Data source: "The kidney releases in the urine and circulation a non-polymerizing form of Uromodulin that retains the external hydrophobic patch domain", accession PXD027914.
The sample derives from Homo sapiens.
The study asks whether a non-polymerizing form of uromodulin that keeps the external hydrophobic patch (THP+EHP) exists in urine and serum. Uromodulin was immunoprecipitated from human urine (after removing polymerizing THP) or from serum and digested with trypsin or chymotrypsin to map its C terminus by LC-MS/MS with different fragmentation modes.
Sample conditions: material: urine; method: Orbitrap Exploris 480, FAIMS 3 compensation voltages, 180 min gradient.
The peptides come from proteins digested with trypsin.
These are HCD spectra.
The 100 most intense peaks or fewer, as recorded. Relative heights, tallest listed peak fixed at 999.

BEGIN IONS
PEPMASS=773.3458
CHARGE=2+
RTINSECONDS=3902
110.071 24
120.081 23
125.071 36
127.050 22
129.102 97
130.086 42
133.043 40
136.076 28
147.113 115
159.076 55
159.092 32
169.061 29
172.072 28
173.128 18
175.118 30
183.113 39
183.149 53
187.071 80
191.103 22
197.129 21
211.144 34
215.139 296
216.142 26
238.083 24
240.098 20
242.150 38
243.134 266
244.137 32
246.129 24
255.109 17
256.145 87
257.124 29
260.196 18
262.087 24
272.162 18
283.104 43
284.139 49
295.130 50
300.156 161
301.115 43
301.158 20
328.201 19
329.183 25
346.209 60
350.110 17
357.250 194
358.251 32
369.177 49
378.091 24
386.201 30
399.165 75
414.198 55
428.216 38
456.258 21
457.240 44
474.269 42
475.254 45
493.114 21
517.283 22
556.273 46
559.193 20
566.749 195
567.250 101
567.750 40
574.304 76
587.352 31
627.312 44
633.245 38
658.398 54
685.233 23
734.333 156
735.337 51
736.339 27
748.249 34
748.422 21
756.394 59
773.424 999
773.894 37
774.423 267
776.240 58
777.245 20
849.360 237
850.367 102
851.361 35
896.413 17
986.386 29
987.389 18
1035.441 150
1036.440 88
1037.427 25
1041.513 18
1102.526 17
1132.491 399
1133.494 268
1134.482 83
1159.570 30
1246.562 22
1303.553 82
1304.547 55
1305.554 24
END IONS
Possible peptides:
  LEGNPWDC(+57.02)GC(+57.02)PLK	very high
Mods: carbamidomethylation on C8 and carbamidomethylation on C10
Molecular formula: C66H100N18O21S2
Matched intensity: 59%
Cleavages seen: 11 of 12
Order taken from the database: L1-E2
Fragment assignments:
1132.491: y9
215.139: a2
1133.494: y9+i
243.134: b2
849.360: y7
566.749: y9²⁺
357.250: y3
300.156: b3
734.333: y6
1035.441: y8
147.113: y1
850.367: y7+i
567.250: y9²⁺+i
129.102: y1-H2O
1036.440: y8+i
256.145: internal PW-CO
1303.553: y11
187.071: internal EG
574.304: y5
399.165: internal PWD
159.076: internal EG-CO
414.198: b4
1304.547: y11+i
183.149: internal PL-CO
735.337: y6+i
284.139: internal PW
283.104: internal EGN-H2O
301.115: internal EGN
130.086: y1-NH3
133.043: Imm-C(cam)
567.750: y9²⁺+2i
211.144: internal PL
244.137: b2+i
159.092: Imm-W
358.251: y3+i
386.201: a4
169.061: internal EG-H2O
172.072: internal GN
736.339: y6+2i
216.142: a2+i
378.091: internal C(+57.02)GC(+57.02)
1305.554: y11+2i
517.283: y4
493.114: internal DC(+57.02)GC(+57.02)
301.158: b3+i
559.193: internal PWDC(+57.02)
260.196: y2
272.162: a3